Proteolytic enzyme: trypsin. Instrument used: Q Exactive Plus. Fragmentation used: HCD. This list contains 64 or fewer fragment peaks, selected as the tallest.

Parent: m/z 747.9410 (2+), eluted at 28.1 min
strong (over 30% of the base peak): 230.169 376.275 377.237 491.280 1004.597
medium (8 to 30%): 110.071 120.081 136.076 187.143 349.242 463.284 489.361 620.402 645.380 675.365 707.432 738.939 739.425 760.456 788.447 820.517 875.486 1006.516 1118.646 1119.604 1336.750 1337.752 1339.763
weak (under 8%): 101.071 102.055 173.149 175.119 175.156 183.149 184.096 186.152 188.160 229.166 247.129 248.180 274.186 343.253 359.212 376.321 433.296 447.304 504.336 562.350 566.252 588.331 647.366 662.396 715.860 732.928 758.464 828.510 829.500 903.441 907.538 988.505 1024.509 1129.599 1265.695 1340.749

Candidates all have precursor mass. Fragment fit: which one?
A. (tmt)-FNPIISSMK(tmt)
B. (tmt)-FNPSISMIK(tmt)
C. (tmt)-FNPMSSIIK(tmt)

(tmt)-FNPSISMIK(tmt), labeled B.

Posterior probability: 99%
Annotated peaks: 376.275 -> y1 | 489.361 -> y2 | 620.402 -> y3 | 707.432 -> y4 | 820.517 -> y5 | 907.538 -> y6 | 1004.597 -> y7 | 1118.646 -> y8 | 377.237 -> b1 | 491.280 -> b2 | 588.331 -> b3 | 675.365 -> b4 | 788.447 -> b5 | 875.486 -> b6 | 1006.516 -> b7 | 1119.604 -> b8 | 988.505 -> b7-H2O | 349.242 -> a1 | 463.284 -> a2 | 647.366 -> a4 | 760.456 -> a5 | 738.939 -> parent-H2O²⁺ | 739.425 -> parent-NH3²⁺ | 120.081 -> immonium F | 230.169 -> whole tag